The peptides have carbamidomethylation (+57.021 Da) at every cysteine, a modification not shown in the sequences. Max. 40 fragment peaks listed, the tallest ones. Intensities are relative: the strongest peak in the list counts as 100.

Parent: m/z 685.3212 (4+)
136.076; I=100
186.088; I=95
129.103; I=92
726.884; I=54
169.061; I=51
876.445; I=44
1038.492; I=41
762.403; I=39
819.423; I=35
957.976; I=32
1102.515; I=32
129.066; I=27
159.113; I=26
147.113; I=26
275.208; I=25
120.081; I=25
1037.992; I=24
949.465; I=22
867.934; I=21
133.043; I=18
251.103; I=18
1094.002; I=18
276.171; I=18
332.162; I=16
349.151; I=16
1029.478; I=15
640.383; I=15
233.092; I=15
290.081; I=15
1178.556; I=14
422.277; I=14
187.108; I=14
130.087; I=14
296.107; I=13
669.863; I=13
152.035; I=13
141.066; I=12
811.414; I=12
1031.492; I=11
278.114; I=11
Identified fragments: Imm-Y 136.076 | b2 186.088 | y1-H2O 129.103 | y12++ 726.884 | b2-NH3 169.061 | y15++ 876.445 | y17++ isotope 1038.492 | y13++ 762.403 | y14++ 819.423 | y16++ 957.976 | y18++ 1102.515 | int. SV-CO 159.113 | y1 147.113 | y2 275.208 | Imm-F 120.081 | y17++ 1037.992 | y16-NH3++ 949.465 | y15-NH3++ 867.934 | Imm-C(cam) 133.043 | int. YS 251.103 | y18-NH3++ 1094.002 | int. FK 276.171 | b3 349.151 | y17-NH3++ 1029.478 | y5 640.383 | int. YS-H2O 233.092 | int. EC 290.081 | y3 422.277 | int. SV 187.108 | y1-NH3 130.087 | y11++ 669.863 | int. YN 278.114
Peptide call: GQYSVECYNNANENALRDFAFKK
How sure: very high, 99%
Mods: only the fixed ones; Elemental formula: C119H176N34O39S; Calculated monoisotopic mass: 2737.2555 Da; Mass error: +0.1 ppm; Backbone bonds with an ion: 14 of 22; Precursor neutral mass: 2737.256 Da

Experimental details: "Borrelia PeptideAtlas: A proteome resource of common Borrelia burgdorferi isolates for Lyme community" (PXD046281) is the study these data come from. Sample species: Borreliella burgdorferi. Experimental condition: run type: fraction series; strain: B31-5A4; extract: total proteome, high pH reversed-phase fractionation; fraction: fraction 7.